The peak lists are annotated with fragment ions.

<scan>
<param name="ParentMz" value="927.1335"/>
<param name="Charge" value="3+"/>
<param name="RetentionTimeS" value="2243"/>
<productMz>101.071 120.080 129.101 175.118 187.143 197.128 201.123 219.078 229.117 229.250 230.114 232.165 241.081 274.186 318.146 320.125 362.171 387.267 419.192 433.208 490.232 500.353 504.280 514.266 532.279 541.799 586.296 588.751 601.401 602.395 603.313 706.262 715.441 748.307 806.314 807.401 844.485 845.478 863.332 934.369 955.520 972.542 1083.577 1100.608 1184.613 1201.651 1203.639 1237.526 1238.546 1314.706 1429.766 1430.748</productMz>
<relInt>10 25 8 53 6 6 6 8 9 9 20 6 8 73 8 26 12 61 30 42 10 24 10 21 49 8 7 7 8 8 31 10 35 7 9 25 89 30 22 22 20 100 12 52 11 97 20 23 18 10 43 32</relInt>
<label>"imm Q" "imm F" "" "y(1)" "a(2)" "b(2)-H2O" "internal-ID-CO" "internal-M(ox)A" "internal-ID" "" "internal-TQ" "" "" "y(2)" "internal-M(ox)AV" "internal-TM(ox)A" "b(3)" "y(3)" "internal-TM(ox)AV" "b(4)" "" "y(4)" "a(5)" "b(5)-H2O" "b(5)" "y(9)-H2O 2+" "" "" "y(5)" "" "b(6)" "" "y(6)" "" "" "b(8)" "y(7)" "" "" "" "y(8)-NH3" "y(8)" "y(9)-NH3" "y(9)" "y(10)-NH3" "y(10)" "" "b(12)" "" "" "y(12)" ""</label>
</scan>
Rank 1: ITM(ox)AVAGFGDEEIDITQQENTLIVR, almost certain, 99%
Mods: oxidation on M3
Monoisotopic mass: 2778.3746 Da
Precursor mass error: +1.5 ppm
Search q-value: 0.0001
Source protein: 16 kDa heat shock protein A (VC_0018, Q9KVX0)
Position in protein: 50-74
Taxon: Vibrio cholerae
Order taken from the database: I1-M3, G7-F8, G9-E12, D14-I15

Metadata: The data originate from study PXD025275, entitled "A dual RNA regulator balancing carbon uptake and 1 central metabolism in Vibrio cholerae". Source organism: Vibrio cholerae O1 biovar El Tor str. N16961. Recorded for this sample: material: cell lysate immunoprecipitate; genotype: wild type with empty vector control; treatment: anti-FLAG pull-down; medium: LB; time: mid-log phase. The proteins were cleaved with trypsin. Instrument: Q Exactive Plus, HCD.